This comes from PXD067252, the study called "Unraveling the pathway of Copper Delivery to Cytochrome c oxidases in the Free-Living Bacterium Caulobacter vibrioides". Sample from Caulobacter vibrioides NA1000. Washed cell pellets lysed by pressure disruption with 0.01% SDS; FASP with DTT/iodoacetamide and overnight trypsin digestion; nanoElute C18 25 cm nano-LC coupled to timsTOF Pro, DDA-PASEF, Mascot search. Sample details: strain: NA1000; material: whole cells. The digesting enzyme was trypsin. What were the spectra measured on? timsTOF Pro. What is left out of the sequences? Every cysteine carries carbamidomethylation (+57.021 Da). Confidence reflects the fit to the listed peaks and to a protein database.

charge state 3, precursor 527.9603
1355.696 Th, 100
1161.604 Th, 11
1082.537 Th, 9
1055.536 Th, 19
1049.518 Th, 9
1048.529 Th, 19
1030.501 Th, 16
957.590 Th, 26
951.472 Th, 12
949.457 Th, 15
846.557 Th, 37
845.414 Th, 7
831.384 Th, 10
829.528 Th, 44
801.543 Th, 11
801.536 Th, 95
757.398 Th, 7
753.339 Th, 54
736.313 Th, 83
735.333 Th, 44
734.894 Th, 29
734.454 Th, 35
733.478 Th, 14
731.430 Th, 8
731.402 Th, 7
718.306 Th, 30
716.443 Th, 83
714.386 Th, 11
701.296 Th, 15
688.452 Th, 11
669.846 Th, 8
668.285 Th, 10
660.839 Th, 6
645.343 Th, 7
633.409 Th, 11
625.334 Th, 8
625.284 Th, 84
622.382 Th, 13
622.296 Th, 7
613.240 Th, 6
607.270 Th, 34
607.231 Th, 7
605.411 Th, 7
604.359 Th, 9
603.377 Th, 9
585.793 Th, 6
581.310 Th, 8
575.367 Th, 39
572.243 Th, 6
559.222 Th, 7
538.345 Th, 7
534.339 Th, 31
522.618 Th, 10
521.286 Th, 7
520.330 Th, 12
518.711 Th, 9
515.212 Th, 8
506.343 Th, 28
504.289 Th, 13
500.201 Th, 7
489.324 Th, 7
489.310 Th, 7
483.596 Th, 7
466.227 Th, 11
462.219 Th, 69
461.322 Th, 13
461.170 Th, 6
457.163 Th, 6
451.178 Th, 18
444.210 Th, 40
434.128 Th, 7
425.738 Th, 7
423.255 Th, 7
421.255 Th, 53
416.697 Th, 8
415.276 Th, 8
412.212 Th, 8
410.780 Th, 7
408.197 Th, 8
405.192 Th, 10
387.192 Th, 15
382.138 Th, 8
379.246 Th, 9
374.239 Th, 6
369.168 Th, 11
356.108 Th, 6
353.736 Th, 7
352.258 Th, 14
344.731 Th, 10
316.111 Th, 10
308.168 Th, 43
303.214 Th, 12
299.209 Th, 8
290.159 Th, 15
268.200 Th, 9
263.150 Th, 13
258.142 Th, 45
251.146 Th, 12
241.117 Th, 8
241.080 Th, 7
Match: LLGHLVT[-18.0106]LQYGEEK (0.45)
Neutral mass: 1580.859 Da
Fragment ions: 258.142 = y2-H2O, 316.111 = int. GEE, 387.192 = y3-H2O, 405.192 = y3, 421.255 = b4, 444.210 = y4-H2O, 462.219 = y4, 466.227 = y8-H2O 2+, 506.343 = a5, 534.339 = b5, 581.310 = y10 2+, 605.411 = a6, 607.270 = y5-H2O, 625.284 = y5, 633.409 = b6, 645.343 = b12-NH3 2+, 669.846 = y12-NH3 2+, 688.452 = a7, 716.443 = b7, 734.894 = y13 2+, 735.333 = y6-H2O, 736.313 = y6-NH3, 753.339 = y6, 801.536 = a8, 829.528 = b8, 949.457 = y8, 957.590 = b9, 1048.529 = y9, 1161.604 = y10, 1355.696 = y12